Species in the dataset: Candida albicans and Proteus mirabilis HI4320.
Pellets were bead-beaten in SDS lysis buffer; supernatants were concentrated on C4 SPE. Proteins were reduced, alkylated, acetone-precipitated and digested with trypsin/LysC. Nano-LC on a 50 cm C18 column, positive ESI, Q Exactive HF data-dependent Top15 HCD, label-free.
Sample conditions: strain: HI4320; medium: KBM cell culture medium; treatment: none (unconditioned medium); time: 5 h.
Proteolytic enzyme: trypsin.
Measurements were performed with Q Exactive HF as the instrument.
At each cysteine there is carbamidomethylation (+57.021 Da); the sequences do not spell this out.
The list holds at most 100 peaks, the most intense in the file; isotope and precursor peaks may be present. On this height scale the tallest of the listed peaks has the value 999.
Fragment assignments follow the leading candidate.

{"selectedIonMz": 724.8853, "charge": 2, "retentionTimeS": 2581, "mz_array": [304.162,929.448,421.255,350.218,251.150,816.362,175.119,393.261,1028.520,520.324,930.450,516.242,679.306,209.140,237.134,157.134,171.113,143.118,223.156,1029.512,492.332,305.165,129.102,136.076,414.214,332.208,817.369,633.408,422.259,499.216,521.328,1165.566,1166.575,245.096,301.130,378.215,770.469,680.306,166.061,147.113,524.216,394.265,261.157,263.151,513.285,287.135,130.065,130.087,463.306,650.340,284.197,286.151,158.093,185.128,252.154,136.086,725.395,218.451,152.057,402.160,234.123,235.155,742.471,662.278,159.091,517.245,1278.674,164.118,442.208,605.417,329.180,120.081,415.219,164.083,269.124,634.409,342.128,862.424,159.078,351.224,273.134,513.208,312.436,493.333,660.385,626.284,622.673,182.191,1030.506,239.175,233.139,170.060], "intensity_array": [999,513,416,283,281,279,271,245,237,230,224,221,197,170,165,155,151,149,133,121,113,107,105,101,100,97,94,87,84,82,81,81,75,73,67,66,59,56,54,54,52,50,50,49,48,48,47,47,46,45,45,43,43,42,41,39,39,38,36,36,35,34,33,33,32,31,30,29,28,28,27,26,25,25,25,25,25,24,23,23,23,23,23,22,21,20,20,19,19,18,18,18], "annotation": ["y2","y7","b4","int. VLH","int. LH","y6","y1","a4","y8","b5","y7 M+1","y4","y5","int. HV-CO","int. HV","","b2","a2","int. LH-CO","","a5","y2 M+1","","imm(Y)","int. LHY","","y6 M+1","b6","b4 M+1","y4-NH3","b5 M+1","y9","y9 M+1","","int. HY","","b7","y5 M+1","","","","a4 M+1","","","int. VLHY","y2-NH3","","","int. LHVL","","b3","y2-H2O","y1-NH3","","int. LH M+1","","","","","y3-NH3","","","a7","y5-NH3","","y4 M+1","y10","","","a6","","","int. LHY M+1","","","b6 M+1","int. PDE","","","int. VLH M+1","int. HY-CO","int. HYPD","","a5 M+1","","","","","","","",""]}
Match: AVLHVLHYPDER
Reliability: 99%
Calculated monoisotopic mass: 1447.7572 Da | Mass error: -0.8 ppm | Intensity explained: 81% | Cleavages seen: 9 of 11 | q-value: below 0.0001 | Species: Proteus mirabilis | Residues the ladder does not order: A1-V2, P9-D10